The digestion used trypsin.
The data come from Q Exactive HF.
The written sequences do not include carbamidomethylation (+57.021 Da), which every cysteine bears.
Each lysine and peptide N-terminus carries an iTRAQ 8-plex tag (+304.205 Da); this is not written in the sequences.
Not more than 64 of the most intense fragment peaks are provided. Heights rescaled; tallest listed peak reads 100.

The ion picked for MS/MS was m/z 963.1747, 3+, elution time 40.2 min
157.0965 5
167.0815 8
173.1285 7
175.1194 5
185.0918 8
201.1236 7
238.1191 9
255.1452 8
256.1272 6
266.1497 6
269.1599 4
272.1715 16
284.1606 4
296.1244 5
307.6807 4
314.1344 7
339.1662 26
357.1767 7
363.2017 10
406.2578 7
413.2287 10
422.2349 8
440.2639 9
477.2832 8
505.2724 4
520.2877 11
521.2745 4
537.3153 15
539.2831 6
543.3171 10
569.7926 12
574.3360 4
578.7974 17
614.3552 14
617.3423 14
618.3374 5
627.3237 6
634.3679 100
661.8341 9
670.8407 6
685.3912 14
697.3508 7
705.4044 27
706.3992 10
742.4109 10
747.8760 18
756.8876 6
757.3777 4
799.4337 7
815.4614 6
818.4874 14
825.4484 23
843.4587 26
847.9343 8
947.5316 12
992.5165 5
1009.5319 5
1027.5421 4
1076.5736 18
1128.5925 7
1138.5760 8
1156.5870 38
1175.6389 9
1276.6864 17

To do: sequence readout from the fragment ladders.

The precursor has m/z 963.1747 and charge 3+, which gives a neutral mass of 2886.502 Da.

y ladder (C-terminus first), start = water + proton (19.018):
y1 175.1194: +156.1016 = R
y2 272.1715: +97.0521 = P
y4 440.2639: +168.0924 = a gap, perhaps A + P
y5 537.3153: +97.0514 = P
y6 634.3679: +97.0526 = P
y7 705.4044: +71.0365 = A
y8 818.4874: +113.0830 = L/I
y9 947.5316: +129.0442 = E
y10 1076.5736: +129.0420 = E
y11 1175.6389: +99.0653 = V
y12 1276.6864: +101.0475 = T
Last y ion to MH+: 1610.82 = a gap (residues unknown)

b series, reading in from the N-terminus, initial value a proton (1.007):
b1 406.2578: +405.2505 = T with the terminal +304.21
b2 543.3171: +137.0593 = H
b3 614.3552: +71.0381 = A
b4 685.3912: +71.0360 = A
b5 742.4109: +57.0197 = G
b6 843.4587: +101.0478 = T
b8 1027.5421: +184.0834 = a gap, perhaps P + S
b9 1156.5870: +129.0449 = E

The complement of y 1276.6864 lies 455.24 from b 1156.5870: a gap (residues unknown)

Result: THAAGT(184.0834 Da)E(455.24 Da)TVEELAPP(168.0924 Da)PR, incomplete where a mass is shown. I and L are not distinguished.

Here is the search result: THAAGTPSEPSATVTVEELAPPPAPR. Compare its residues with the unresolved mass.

PS accounts for the 184.0834 gap (calc. 184.085).
PSATV accounts for the 455.24 gap (calc. 455.238).
PA accounts for the 168.0924 gap (calc. 168.090).
Calculated mass 2886.503 Da; observed 2886.502 Da.

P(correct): 99%
Peak annotations: 634.37 is y6, 1156.59 is b9, 705.40 is y7, 843.46 is b6, 825.45 is b6-H2O, 747.88 is b13-H2O^2, 1076.57 is y10, 578.80 is b9^2, 1276.69 is y12, 272.17 is y2, 537.32 is y5, 614.36 is b3, 818.49 is y8, 617.34 is y6-NH3, 685.39 is b4, 947.53 is y9, 569.79 is b9-H2O^2, 520.29 is y5-NH3, 543.32 is b2, 363.20 is int(APPP), 413.23 is b6-H2O^2, 742.41 is b5, 440.26 is y4, 661.83 is b11-H2O^2, 238.12 is int(GTP-H2O), 1175.64 is y11, 1138.58 is b9-H2O, 847.93 is b15-H2O^2, 255.15 is y2-NH3, 167.08 is int(PS-H2O), 185.09 is int(PS), 422.23 is b6^2, 697.35 is b12-H2O^2, 201.12 is int(TV), 357.18 is int(PSAT), 314.13 is int(PSE), 173.13 is int(TV-CO), 406.26 is b1, 1128.59 is a9, 670.84 is b11^2, 256.13 is int(GTP), 627.32 is b10^2, 756.89 is b13^2, 815.46 is a6, 266.15 is int(APP), 296.12 is int(PSE-H2O), 157.10 is int(PS-CO), 175.12 is y1, 1009.53 is b8-H2O, 1027.54 is b8, 505.27 is b8-H2O^2, 269.16 is y5^2, 307.68 is b3^2